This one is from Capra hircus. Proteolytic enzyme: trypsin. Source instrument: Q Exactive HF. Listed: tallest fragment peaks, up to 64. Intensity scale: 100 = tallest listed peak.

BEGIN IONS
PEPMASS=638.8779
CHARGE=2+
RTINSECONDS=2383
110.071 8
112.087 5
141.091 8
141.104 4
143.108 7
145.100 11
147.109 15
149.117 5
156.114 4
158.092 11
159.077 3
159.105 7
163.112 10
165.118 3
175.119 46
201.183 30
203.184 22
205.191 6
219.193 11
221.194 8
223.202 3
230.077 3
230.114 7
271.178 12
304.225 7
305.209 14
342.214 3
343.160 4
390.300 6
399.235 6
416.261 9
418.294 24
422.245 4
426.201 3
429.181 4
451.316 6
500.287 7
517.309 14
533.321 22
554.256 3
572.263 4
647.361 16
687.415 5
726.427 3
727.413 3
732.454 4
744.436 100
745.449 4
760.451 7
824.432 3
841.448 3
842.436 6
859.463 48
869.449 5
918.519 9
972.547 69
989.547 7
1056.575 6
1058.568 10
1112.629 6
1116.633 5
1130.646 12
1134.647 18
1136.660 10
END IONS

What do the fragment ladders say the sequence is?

Precursor record: m/z 638.8779 | charge 2+ | neutral mass 1275.741 Da.

y fragments, read from the C-terminus, starting with one water and one proton (19.018):
y1 175.119: +156.101 = R
y 416.261: +241.142 = possibly L/I + Q
y 517.309: +101.048 = T
y 687.415: +170.106 = possibly A + V, or G + L/I
y 744.436: +57.021 = G
y 859.463: +115.027 = D
Delta (MH+ - last y): 417.29 = L/I with the terminal +304.21

Here is the b series, read from the N-terminus and starting from a proton (1.007):
b1 418.294: +417.287 = L/I with the terminal +304.21
b2 533.321: +115.027 = D
b 647.361: +114.040 = a mass that would fit N, or G + G
b 760.451: +113.090 = L/I
b 918.519: +158.068 = possibly A + S, or G + T
b 989.547: +71.028 = A
MH+ - H2O - last b ion: 269.19 = possibly L/I + R

b 647.361 plus y 687.415 differs from the neutral mass plus two protons by 57.02 = G
b 918.519 plus y 416.261 differs from the neutral mass plus two protons by 57.02 = G
b 989.547 plus y 175.119 differs from the neutral mass plus two protons by 113.09 = L/I

[+304.2054]-IDGGITGALR is the matched peptide, and its calculated mass is 1275.745 Da. The masses do not tell L from I, so that choice is not read from the ladders.

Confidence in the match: near certain, 99%
Ion assignments:
112.087  immonium R-NH3
158.092  y(1)-NH3+
159.077  int(TG)
175.119  y(1)+
230.077  int(DGG)
230.114  int(TGA)
271.178  y(2)-NH3+
342.214  y(3)-NH3+
343.160  int(DGGI)
390.300  a(1)+
399.235  y(4)-NH3+
416.261  y(4)+
418.294  b(1)+
500.287  y(5)-NH3+
517.309  y(5)+
533.321  b(2)+
647.361  b(4)+
687.415  y(7)+
726.427  y(8)-H2O+
727.413  y(8)-NH3+
732.454  a(5)+
744.436  y(8)+
760.451  b(5)+
841.448  y(9)-H2O+
842.436  y(9)-NH3+
859.463  y(9)+
918.519  b(7)+
989.547  b(8)+